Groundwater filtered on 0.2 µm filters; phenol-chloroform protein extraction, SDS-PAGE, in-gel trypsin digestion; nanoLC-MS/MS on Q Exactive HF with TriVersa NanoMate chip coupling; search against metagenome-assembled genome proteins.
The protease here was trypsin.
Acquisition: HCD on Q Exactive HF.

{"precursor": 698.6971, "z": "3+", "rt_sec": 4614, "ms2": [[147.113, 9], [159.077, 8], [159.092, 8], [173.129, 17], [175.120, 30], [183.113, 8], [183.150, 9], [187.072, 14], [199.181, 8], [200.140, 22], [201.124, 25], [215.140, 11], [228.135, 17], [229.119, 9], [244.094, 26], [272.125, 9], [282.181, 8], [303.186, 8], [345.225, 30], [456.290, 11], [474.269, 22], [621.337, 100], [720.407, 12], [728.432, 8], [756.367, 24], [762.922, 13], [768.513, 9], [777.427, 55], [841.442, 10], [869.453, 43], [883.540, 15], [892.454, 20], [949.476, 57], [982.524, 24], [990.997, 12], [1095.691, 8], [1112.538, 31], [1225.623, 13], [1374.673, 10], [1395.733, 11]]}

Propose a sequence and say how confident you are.
  ISVFDHGLLYGDGVFEGIR	99%

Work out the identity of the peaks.
ion	m/z
y1	175.120
y3	345.225
y4	474.269
y5	621.337
y6	720.407
y7	777.427
y8	892.454
y9	949.476
y10	1112.538
y11	1225.623
y13	1395.733
y18++	990.997
b2	201.124
b7	756.367
b8	869.453
b13	1374.673
b2-H2O	183.113
b3-H2O	282.181
a2	173.129
internal EG-CO	159.077
internal EG	187.072
internal DGV	272.125

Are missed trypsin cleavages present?
There are none.